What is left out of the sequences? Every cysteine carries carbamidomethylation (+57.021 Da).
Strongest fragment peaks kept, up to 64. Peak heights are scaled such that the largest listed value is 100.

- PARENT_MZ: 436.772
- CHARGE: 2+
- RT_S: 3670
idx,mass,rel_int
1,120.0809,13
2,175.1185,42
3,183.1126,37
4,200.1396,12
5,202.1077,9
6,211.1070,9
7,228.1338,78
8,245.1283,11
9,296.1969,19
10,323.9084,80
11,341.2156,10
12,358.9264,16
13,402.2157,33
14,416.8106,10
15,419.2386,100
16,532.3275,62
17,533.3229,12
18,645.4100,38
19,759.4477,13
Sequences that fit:
1. LNILPFR (fair, 75%)
2. LNLPFLR (speculative, 25%)
Interpreted peaks, taking the likeliest candidate: 419.2386: y3+, 228.1338: b2+, 532.3275: y4+, 175.1185: y1+, 645.4100: y5+, 402.2157: y3-NH3+, 759.4477: y6+, 120.0809: imm. F, 200.1396: a2+, 245.1283: int. PF, 341.2156: b3+, 211.1070: b2-NH3+

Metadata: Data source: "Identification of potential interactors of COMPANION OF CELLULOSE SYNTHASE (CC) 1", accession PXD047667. Taxonomy: Arabidopsis thaliana. Recorded for this sample: material: seedlings; time: 10 days growth; medium: liquid half-strength Murashige and Skoog with 1% sucrose; extract: microsomal fraction, anti-GFP immunoprecipitation. Protein digestion was performed with trypsin. The peptide ions were fragmented by HCD; the mass spectrometer was Q Exactive HF.